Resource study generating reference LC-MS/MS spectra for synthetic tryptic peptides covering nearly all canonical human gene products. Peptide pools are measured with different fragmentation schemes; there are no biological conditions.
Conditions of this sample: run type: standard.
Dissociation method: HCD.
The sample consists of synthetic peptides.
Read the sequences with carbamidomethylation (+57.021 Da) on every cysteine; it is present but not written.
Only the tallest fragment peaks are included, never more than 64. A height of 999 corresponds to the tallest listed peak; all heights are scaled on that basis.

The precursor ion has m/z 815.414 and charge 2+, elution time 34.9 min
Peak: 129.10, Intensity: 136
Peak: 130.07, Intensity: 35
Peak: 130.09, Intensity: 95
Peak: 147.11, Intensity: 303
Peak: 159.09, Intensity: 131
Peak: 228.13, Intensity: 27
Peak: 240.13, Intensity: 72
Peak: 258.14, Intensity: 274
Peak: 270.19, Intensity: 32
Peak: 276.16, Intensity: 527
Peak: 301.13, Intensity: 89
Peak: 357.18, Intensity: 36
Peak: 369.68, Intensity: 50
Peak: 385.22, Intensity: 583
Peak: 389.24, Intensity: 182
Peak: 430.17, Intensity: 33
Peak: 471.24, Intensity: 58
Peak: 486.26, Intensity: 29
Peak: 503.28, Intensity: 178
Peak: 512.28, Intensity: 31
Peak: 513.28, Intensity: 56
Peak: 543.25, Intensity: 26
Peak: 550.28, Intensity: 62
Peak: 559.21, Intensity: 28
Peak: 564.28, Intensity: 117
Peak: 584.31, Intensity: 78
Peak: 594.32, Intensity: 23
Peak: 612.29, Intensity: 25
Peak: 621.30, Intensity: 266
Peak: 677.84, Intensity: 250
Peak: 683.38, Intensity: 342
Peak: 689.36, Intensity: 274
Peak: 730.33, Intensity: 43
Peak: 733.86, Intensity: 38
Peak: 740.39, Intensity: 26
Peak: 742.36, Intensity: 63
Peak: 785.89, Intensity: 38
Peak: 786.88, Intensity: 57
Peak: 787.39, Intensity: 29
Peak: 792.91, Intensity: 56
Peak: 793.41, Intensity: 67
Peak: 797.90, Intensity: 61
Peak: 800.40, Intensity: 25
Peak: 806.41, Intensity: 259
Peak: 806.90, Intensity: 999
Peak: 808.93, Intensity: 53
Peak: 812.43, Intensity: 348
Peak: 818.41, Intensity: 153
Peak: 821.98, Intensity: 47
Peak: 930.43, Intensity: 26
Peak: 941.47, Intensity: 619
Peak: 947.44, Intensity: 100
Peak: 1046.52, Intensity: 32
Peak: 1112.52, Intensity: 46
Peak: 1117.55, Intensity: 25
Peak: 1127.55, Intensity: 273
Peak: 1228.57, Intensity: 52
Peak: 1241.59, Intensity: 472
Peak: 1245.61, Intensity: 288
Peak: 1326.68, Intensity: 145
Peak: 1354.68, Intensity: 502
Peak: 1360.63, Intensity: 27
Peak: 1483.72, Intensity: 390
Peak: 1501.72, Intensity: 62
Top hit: RIDQAVEEWNIEK
Probability: 99%
Mods: none | Chemical formula: C71H112N20O24 | Calculated mass: 1628.8158 Da | Share of listed intensity explained: 91% | Cleavages seen: 11 of 12 | Measured neutral mass: 1628.813 Da | Stretches of unproven order: R1-I2
Fragment matches: 806.90: p-NH3++ | 941.47: b8 | 385.22: b3 | 276.16: y2 | 1354.68: b11 | 1241.59: b10 | 1483.72: b12 | 812.43: b7 | 683.38: b6 | 147.11: y1 | 1245.61: y10 | 689.36: y5 | 258.14: y2-H2O | 1127.55: b9 | 621.30: b10++ | 806.41: p-H2O++ | 677.84: b11++ | 389.24: y3 | 503.28: y4 | 818.41: y6 | 1326.68: a11 | 129.10: y1-H2O | 159.09: immonium W | 564.28: b9++ | 947.44: y7 | 130.09: y1-NH3 | 301.13: WN internal | 584.31: b5 | 742.36: b12++ | 550.28: y9-H2O++ | 471.24: b8++ | 513.28: b4 | 733.86: b12-NH3++ | 357.18: IDQ internal | 430.17: EWN internal | 270.19: b2 | 1046.52: y8 | 486.26: y4-NH3 | 559.21: EEWN internal | 228.13: NI internal | 1360.63: y11 | 543.25: EWNI internal | 1117.55: y9 | 612.29: b10-H2O++ | 800.40: y6-H2O